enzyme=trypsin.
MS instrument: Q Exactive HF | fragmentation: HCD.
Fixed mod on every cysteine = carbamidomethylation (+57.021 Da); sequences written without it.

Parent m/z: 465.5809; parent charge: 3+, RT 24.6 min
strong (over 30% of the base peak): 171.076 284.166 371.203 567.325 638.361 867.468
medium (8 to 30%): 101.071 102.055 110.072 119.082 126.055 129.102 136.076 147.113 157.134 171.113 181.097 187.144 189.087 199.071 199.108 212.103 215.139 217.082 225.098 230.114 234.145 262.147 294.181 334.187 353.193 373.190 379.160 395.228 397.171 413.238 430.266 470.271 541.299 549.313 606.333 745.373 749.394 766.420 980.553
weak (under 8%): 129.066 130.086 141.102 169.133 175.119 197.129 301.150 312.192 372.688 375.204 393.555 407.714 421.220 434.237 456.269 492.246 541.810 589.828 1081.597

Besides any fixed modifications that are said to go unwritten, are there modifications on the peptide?
Modifications to report: none.

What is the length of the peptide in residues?
Residue count: 13.

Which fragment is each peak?
imm(Q): 101.07
a1: 102.06
imm(H): 110.07
y1-H2O: 129.10
y1-NH3: 130.09
y1: 147.11
int PV-CO: 169.13
int PT-CO: 171.11
int PT-H2O: 181.10
int TI-CO: 187.14
a2: 189.09
int PV: 197.13
b2-H2O: 199.07
int PT: 199.11
int TQ-H2O: 212.10
int TI: 215.14
b2: 217.08
int HS: 225.10
int TQ: 230.11
y2: 234.15
y5²⁺: 284.17
int PTI-H2O: 294.18
int TQA: 301.15
int PTI: 312.19
int PVH: 334.19
y3-H2O: 353.19
y3: 371.20
y7-NH3²⁺: 375.20
y11³⁺: 393.56
b4-H2O: 397.17
int PTIT: 413.24
int PVHS: 421.22
y8²⁺: 434.24
y4: 470.27
y10²⁺: 541.30
y5-H2O: 549.31
y5: 567.33
y11²⁺: 589.83
y6: 638.36
y7-NH3: 749.39
y7: 766.42
y8: 867.47
y9: 980.55
y10: 1081.60

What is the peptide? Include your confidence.
ESPTITQAPVHSK (prob. 99%)